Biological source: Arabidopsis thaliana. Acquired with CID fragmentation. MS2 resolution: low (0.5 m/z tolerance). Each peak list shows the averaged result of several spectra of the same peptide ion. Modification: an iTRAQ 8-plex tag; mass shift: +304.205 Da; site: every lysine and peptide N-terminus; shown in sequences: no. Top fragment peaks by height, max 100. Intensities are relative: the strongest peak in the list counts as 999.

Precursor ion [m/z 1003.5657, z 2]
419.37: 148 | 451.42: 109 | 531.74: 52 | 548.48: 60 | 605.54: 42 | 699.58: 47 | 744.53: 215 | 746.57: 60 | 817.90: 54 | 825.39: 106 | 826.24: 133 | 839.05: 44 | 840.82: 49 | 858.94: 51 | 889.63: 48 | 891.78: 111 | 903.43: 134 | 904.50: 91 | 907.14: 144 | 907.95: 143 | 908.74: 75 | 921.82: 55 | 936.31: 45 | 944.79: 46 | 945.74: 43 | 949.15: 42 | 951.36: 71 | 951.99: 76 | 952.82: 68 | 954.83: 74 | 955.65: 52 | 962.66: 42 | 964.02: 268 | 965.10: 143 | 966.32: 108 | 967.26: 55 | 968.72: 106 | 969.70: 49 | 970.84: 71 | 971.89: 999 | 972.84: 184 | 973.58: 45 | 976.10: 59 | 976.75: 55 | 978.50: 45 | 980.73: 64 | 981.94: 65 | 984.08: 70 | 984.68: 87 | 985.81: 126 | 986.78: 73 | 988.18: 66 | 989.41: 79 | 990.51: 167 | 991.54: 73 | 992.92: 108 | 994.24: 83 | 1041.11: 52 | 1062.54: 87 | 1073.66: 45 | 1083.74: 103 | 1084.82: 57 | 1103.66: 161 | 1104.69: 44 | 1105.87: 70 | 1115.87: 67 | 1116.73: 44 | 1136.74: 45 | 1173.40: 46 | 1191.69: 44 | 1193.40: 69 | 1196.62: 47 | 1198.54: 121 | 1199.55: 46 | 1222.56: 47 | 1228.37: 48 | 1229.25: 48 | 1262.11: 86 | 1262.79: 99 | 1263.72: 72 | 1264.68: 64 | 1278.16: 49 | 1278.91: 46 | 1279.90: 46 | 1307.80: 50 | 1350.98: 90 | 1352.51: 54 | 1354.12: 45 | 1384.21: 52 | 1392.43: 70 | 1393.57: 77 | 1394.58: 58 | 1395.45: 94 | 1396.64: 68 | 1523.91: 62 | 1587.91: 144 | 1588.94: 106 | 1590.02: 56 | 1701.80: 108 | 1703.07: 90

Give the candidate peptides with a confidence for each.
1) NPIDFVLGFM[+15.9949]TK, 99%

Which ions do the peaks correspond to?
419.37 (b1) | 451.42 (y1) | 699.58 (y3) | 744.53 (b4) | 903.43 (y5) | 904.50 (y5 M+1) | 962.66 (a6) | 973.58 (b6-NH3) | 990.51 (b6) | 991.54 (b6 M+1) | 1103.66 (b7) | 1104.69 (b7 M+1) | 1262.79 (y8) | 1263.72 (y8 M+1) | 1307.80 (b9) | 1587.91 (y11) | 1588.94 (y11 M+1)

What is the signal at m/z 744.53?
At m/z 744.53: b4, corresponding to the first 4 residues (NPID), charge 1+.